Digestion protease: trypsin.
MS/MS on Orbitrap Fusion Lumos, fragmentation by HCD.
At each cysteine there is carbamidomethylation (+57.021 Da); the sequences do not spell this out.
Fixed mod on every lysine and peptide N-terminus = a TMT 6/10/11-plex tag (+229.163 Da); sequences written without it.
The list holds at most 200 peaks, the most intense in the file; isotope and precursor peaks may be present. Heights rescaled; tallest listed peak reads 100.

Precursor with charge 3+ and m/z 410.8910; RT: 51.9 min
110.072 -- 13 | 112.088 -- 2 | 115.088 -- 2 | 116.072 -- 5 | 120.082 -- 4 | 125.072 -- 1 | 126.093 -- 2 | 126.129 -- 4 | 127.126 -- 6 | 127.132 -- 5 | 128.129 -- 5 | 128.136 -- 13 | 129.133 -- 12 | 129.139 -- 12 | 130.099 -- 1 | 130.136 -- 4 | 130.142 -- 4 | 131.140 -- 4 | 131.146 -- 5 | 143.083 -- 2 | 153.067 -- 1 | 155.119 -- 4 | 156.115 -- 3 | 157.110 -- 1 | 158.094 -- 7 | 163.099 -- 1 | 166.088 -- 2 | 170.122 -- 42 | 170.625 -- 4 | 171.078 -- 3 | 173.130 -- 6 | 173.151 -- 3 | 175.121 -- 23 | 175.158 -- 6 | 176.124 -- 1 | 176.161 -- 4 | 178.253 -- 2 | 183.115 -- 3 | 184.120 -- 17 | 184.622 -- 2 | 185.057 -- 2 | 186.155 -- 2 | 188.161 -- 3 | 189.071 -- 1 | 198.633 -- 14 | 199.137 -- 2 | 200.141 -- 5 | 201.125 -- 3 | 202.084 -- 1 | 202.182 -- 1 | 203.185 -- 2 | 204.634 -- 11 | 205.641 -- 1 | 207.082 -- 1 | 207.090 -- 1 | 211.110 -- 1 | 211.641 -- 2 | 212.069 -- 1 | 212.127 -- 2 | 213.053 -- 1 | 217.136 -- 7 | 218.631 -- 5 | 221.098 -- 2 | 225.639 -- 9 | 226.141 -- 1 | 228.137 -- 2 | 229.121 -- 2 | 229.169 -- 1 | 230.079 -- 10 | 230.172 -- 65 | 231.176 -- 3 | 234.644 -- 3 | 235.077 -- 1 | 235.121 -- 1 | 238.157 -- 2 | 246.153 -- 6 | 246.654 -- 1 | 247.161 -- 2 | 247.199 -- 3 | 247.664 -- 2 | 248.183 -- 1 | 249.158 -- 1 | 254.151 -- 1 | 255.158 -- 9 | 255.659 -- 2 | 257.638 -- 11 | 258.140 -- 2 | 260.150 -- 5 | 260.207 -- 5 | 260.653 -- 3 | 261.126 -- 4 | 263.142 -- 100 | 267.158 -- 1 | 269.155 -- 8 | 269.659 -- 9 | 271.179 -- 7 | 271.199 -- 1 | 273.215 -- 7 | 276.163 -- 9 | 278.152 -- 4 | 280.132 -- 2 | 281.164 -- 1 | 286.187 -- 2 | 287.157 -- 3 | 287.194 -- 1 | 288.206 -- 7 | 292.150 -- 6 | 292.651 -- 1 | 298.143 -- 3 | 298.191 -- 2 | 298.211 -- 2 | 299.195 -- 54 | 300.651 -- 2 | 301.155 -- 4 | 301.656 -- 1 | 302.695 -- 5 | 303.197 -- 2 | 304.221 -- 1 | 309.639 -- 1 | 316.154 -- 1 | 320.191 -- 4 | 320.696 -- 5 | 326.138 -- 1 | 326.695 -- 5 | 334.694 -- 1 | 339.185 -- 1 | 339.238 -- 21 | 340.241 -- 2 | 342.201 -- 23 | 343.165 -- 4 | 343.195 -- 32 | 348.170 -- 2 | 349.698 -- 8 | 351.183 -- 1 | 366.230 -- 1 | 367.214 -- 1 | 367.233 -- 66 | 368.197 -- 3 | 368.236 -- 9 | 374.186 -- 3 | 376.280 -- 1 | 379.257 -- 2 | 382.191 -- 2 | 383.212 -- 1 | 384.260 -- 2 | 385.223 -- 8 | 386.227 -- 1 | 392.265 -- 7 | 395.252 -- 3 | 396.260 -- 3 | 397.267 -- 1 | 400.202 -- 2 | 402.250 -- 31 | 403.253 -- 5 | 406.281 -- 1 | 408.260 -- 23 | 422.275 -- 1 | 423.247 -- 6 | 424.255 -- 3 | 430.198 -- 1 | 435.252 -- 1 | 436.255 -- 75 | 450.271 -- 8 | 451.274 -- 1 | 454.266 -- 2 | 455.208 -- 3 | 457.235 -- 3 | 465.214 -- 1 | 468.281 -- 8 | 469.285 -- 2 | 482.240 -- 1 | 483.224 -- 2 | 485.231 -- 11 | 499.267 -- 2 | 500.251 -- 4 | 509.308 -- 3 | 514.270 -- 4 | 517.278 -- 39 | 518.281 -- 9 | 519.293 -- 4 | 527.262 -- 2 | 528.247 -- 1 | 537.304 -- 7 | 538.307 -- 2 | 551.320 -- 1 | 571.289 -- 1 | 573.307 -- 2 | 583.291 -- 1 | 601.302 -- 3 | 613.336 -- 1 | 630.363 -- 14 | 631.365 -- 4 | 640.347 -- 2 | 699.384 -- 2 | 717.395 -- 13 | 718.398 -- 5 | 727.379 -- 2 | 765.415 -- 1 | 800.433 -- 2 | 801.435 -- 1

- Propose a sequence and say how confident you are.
  1. HM[Oxidation]SLDNLR - 0.99

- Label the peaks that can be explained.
  175.121  y1
288.206  y2
402.250  y3
517.278  y4
630.363  y5
717.395  y6
367.233  b1
184.120  b1^2
514.270  b2
257.638  b2^2
601.302  b3
301.155  b3^2
157.110  y1-18
158.094  y1-17
271.179  y2-17
385.223  y3-17
499.267  y4-18
500.251  y4-17
613.336  y5-17
699.384  y6-18
800.433  y7-64
450.271  b2-64
537.304  b3-64
583.291  b3-18
292.150  b3-18^2
765.415  b5-64
339.238  a1
573.307  a3
298.143  internal SLD-18
316.154  internal SLD
343.165  internal LDN
430.198  internal SLDN
110.072  Imm-H
112.088  Imm-R-17
230.172  intact tag
126.129  reporter
127.126  reporter
127.132  reporter
128.129  reporter
128.136  reporter
129.133  reporter
129.139  reporter
130.136  reporter
130.142  reporter
131.140  reporter
131.146  reporter
176.124  y1 M+1
184.622  b1^2 M+1
231.176  intact tag M+1
258.140  b2^2 M+1
292.651  b3-18^2 M+1
301.656  b3^2 M+1
340.241  a1 M+1
368.236  b1 M+1
386.227  y3-17 M+1
403.253  y3 M+1
451.274  b2-64 M+1
518.281  y4 M+1
538.307  b3-64 M+1
631.365  y5 M+1
718.398  y6 M+1
801.435  y7-64 M+1

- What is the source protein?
  ABC transporter related (Dhaf_0341, B8G1N5), residues 414 to 421.

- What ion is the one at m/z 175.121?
  The ion observed at m/z 175.121 is y1. It represents the last residue (R), charge 1+.

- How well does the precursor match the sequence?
  A theoretical m/z of 410.8869 puts the error at +9.9 ppm.

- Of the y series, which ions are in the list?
  y1, y2, y3, y4, y5 and y6.